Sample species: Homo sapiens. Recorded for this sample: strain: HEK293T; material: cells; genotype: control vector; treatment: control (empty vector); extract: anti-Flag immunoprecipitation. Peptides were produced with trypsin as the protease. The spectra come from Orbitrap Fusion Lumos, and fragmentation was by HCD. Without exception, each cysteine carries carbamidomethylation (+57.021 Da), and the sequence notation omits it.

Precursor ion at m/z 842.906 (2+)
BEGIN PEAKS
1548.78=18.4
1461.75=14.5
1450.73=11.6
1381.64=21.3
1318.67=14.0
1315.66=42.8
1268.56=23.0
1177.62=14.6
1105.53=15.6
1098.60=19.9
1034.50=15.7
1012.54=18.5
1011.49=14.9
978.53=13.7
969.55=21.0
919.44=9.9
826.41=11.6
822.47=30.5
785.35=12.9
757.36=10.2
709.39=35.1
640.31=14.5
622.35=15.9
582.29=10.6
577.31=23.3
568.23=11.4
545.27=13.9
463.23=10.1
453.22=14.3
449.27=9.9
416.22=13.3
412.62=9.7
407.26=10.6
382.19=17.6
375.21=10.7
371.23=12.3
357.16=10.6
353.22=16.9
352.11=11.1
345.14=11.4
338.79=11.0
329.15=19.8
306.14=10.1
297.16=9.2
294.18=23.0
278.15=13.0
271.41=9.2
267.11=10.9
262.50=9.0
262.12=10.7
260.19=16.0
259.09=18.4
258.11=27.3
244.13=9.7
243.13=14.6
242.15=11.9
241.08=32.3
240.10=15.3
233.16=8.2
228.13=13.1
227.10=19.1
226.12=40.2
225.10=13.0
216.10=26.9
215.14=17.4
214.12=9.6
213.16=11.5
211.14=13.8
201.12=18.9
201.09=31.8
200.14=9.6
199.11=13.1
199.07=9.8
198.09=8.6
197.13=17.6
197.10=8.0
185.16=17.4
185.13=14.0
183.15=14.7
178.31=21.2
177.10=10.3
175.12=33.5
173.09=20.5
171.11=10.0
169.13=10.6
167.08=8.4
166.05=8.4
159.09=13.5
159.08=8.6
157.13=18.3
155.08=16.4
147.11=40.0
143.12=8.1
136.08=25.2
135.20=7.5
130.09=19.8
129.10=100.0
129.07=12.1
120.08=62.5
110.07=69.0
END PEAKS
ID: AEQEEEFISNTLFK [0.99]
Chemical formula: C75H113N17O27 | Explained intensity: 25% | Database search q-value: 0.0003 | Taxon: Homo sapiens | Neutral mass: 1683.797 Da | Order taken from the database: A1-E2, N10-T11
Fragment assignments:
147.11,y1 +K
294.18,y2 +F
407.26,y3 +L
622.35,y5 +NT
709.39,y6 +S
822.47,y7 +I
969.55,y8 +F
1098.60,y9 +E
201.09,b2 +AE
329.15,b3 +Q
129.10,y1-H2O
130.09,y1-NH3
173.09,a2
120.08,Imm-F